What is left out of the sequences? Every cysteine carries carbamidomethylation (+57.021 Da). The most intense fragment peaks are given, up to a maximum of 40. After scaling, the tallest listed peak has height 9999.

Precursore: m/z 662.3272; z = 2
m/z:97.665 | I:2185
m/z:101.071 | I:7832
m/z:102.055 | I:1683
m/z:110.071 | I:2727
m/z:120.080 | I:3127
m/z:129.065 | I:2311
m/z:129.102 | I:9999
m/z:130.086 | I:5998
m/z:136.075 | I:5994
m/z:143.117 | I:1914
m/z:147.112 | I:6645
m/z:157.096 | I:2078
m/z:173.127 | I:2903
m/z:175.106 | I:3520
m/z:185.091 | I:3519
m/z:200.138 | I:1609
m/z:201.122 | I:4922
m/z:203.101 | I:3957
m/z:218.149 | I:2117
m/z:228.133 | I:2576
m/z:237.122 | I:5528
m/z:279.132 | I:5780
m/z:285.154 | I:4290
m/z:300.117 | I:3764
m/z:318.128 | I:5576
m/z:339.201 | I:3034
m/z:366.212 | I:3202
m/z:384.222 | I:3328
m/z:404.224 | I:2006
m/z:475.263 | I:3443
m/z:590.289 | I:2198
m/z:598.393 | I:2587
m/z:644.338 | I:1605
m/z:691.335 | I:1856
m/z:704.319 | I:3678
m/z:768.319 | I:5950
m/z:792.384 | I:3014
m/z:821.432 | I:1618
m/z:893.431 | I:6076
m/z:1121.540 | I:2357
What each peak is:
mz,ion
147.11,y1 +K
218.15,y2 +A
404.22,y3 +W
475.26,y4 +A
590.29,y5 +D
691.34,y6 +T
792.38,y7 +T
893.43,y8 +T
1121.54,y10 +DI
203.10,b2 +TT
318.13,b3 +D
129.10,y1-18
130.09,y1-17
200.14,y2-18
201.12,y2-17
185.09,b2-18
300.12,b3-18
175.11,a2
Putative peptide: TTDITTTDAWAK
Conf.: 99%
Other possibilities: none found
Formula: C57H90N14O22
Calculated monoisotopic mass: 1322.6354 Da
Precursor error: +3.3 ppm
Explained intensity: 49%
Cleavages seen: 10 of 11
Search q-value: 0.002
Order not shown by the fragments: none

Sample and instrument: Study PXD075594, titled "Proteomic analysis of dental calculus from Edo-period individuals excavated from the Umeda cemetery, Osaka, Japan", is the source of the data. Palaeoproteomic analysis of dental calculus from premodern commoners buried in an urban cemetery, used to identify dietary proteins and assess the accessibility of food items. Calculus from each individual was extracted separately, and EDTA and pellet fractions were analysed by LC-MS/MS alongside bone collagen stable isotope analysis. The sample: organism: Homo sapiens; material: dental calculus (archaeological). The digest was prepared with trypsin. Fragmentation was carried out by HCD, with Q Exactive Plus as the instrument.